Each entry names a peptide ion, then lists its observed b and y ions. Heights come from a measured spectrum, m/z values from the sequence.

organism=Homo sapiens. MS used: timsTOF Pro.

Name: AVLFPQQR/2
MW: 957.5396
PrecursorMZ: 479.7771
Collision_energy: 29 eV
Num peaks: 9
284.1969 108 b3
303.1775 65 y2
431.2361 189 y3
431.2653 70 b4
528.2889 999 y4
528.3181 118 b5
675.3573 335 y5
788.4413 418 y6
887.5098 110 y7

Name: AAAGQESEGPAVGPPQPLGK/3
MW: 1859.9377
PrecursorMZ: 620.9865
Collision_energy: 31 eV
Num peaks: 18
204.1343 976 y2
368.7213 392 y7++
397.2320 630 y8++
414.2711 622 y4
528.2413 446 b6
542.3297 492 y5
615.2733 999 b7
639.3824 899 y6
736.4352 745 y7
744.3159 761 b8
793.4567 860 y8
801.3373 284 b9
892.5251 645 y9
898.3901 530 b10
963.5622 522 y10
969.4272 484 b11
1068.4956 500 b12
1125.5171 346 b13

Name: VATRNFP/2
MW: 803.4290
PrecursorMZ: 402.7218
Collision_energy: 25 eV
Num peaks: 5
377.1819 438 y3
428.2616 566 b4
533.2831 912 y4
634.3307 999 y5
705.3679 510 y6

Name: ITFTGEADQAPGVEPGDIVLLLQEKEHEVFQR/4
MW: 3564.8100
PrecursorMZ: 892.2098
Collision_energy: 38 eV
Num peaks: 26
303.1775 74 y2
408.2116 391 y6++
450.2459 999 y3
463.2551 162 b4
520.2766 452 b5
536.7803 520 y8++
601.3016 459 y9++
649.3192 621 b6
720.3563 479 b7
778.4150 304 y12++
815.4159 149 y6
834.9570 479 y13++
835.3832 351 b8
884.4912 358 y14++
941.0333 790 y15++
944.4584 587 y7
963.4418 526 b9
1027.0575 722 y17++
1034.4789 641 b10
1072.5535 283 y8
1075.5839 614 y18++
1140.1051 472 y19++
1188.5531 398 b12
1266.6765 338 y22++
1329.6545 358 y10
1444.7374 304 b27++

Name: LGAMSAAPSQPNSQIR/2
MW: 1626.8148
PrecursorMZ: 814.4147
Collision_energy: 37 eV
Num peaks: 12
373.1904 480 b4
503.2936 398 y4
531.2595 645 b6
602.2966 683 b7
714.3893 531 y6
842.4479 348 y7
914.4400 335 b10
929.4799 234 y8
1026.5327 999 y9
1097.5698 360 y10
1168.6069 215 y11
1255.6389 259 y12

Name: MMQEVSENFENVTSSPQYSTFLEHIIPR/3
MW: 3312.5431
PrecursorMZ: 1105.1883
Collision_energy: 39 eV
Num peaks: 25
272.1717 926 y2
385.2558 322 y3
391.1468 290 b3
498.3398 338 y4
512.8005 926 y8++
520.1894 741 b4
606.8404 475 y10++
619.2578 814 b5
635.3987 346 y5
706.2899 580 b6
764.4413 685 y6
800.9277 999 y13++
835.3325 636 b7
844.4437 669 y14++
887.9598 443 y15++
938.4836 717 y16++
988.0178 427 y17++
1045.0393 620 y18++
1109.5605 757 y19++
1125.6415 548 y9
1183.0947 653 y20++
1212.6736 314 y10
1240.1162 258 y21++
1348.1536 459 y23++
1626.6775 258 b14

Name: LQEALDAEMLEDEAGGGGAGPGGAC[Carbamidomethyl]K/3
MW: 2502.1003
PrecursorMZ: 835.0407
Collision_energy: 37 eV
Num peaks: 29
242.1499 503 b2
295.1418 807 y6++
359.1711 783 y8++
371.1925 903 b3
378.1806 296 y3
416.1925 751 y10++
435.2020 512 y4
442.2296 488 b4
444.7032 999 y11++
473.2140 536 y12++
492.2235 344 y5
555.3137 751 b5
573.2538 855 y14++
589.2762 831 y6
646.2977 743 y7
670.3406 855 b6
717.3348 448 y8
741.3777 536 b7
774.3563 471 y9
831.3777 456 y10
870.4203 392 b8
888.3992 791 y11
917.3907 320 y20++
945.4207 839 y12
1001.4608 368 b9
1016.4578 975 y13
1114.5449 296 b10
1260.5273 424 y15
1487.6570 184 b13

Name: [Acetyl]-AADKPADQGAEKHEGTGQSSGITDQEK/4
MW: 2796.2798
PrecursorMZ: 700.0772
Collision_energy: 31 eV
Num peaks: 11
428.2140 999 b4
482.7327 706 y9++
620.2886 464 y5
711.3308 507 b7
790.3941 599 y7
877.4261 521 y8
896.4108 542 b9
951.4454 321 y18++
964.4582 257 y9
1149.5382 400 y11
1307.1047 71 y25++

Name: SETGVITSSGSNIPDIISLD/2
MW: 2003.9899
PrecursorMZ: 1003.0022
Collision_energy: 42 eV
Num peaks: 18
217.0819 467 b2
247.1288 59 y2
334.1609 545 y3
375.1510 388 b4
447.2449 999 y4
474.2195 690 b5
560.3290 500 y5
587.3035 335 b6
688.3512 408 b7
772.4087 874 y7
775.3832 329 b8
862.4153 296 b9
885.4928 230 y8
919.4367 664 b10
1006.4688 230 b11
1143.5892 171 y11
1233.5957 276 b13
1445.6754 223 b15